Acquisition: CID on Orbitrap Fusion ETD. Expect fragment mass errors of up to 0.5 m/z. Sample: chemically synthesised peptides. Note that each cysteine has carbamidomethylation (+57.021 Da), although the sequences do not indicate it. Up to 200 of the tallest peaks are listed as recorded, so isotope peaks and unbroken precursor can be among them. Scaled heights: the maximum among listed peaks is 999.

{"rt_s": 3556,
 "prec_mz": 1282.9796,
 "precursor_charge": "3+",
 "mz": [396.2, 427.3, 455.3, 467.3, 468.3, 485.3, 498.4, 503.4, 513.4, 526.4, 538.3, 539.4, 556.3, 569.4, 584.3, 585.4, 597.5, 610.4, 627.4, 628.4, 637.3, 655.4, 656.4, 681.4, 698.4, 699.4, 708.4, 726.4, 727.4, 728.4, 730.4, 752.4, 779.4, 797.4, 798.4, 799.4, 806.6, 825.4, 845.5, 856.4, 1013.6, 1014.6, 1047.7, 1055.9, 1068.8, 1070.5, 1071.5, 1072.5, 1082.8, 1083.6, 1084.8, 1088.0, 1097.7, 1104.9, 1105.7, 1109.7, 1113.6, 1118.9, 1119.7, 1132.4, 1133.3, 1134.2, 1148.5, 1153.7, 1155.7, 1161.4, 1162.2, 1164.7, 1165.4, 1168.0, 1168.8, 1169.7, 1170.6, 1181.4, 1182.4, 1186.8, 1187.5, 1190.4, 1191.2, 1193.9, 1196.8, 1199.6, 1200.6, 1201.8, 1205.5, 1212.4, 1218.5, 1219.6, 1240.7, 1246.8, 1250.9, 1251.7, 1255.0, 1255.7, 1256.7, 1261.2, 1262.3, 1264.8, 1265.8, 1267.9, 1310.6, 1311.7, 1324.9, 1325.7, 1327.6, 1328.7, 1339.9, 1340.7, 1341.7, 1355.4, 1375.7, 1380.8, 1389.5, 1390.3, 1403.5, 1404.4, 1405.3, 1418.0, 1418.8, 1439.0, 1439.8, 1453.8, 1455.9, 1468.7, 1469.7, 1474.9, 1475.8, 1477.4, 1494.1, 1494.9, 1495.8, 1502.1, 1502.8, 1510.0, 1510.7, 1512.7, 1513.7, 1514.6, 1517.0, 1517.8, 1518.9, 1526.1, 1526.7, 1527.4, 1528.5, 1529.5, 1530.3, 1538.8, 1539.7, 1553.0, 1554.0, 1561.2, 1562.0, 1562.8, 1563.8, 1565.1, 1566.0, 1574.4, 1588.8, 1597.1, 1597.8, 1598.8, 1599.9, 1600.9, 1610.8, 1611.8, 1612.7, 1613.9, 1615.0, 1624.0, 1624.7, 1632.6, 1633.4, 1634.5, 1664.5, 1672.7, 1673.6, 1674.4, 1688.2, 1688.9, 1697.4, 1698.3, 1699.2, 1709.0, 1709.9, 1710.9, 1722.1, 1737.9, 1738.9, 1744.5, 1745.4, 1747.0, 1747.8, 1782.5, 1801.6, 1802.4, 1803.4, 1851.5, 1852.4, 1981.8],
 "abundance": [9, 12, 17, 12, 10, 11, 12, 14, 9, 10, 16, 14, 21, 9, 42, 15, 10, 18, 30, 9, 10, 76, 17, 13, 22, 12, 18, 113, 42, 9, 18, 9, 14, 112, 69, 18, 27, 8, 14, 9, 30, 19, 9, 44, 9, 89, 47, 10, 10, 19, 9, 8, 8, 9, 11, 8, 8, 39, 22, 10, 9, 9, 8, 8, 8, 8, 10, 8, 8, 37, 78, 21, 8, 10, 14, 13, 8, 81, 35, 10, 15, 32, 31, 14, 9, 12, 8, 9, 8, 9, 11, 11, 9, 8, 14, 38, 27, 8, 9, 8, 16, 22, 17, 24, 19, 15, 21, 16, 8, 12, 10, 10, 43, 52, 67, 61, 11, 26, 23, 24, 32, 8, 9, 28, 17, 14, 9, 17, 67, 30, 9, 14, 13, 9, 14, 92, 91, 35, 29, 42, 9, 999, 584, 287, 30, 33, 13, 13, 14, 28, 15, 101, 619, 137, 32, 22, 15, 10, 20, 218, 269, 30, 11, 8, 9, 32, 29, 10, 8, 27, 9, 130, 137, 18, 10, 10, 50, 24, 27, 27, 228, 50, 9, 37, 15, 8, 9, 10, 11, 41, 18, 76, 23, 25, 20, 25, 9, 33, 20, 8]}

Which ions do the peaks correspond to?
{"1013.6": "y10", "1199.6": "y12 +EG", "1512.7": "y15 +GQQ", "1611.8": "y16 +V", "1190.4": "y23^2", "1339.9": "y25^2 +LW", "1526.1": "y29^2", "1561.2": "y30^2 +A", "1597.1": "y31^2 +A", "1632.6": "y32^2 +A", "655.4": "b8", "726.4": "b9 +A", "797.4": "b10 +A", "1468.7": "b16", "556.3": "a7", "1070.5": "y11 or a13", "656.4": "b8 13C", "727.4": "b9 13C", "798.4": "b10 13C", "1014.6": "y10 13C", "1469.7": "b16 13C", "1513.7": "y15 13C", "1612.7": "y16 13C"}

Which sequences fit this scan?
#1 AAAAAVEAAAPM(+15.99)GALWGLVHDFVVGQQEGPADQVAADVK, probability 0.98